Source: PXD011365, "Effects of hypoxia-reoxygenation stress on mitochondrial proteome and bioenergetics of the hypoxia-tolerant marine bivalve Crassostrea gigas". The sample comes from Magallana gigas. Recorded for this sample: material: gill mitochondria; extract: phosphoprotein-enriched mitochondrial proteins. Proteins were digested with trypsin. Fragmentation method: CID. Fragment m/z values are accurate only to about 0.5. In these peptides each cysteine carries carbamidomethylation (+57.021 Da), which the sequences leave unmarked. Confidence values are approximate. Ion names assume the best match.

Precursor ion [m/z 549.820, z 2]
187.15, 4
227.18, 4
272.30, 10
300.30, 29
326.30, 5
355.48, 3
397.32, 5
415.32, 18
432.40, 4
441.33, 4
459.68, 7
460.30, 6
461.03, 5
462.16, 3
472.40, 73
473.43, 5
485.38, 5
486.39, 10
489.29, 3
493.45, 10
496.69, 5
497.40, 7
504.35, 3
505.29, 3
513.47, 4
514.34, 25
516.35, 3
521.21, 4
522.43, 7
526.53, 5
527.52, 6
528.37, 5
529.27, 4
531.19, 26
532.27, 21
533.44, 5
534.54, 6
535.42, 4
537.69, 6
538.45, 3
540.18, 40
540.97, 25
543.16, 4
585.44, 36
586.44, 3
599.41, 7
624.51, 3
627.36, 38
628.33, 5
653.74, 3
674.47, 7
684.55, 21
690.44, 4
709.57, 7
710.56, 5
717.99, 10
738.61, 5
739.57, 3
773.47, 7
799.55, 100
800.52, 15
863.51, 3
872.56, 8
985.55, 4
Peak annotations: {"472.40": "y4", "585.44": "y5 +L", "684.55": "y6 +V", "799.55": "y7 +D", "985.55": "y8 +W", "493.45": "y8 2+", "300.30": "b2 +IW", "415.32": "b3 +D", "514.34": "b4 +V", "627.36": "b5 +L", "397.32": "b3-H2O", "272.30": "a2", "486.39": "a4", "599.41": "a5", "473.43": "y4 iso1", "586.44": "y5 iso1", "628.33": "b5 iso1", "800.52": "y7 iso1"}
Call: IWDVLPTVR
Confidence in the match: 99%
Chemical formula: C52H83N13O13
Theoretical neutral mass: 1097.6233 Da
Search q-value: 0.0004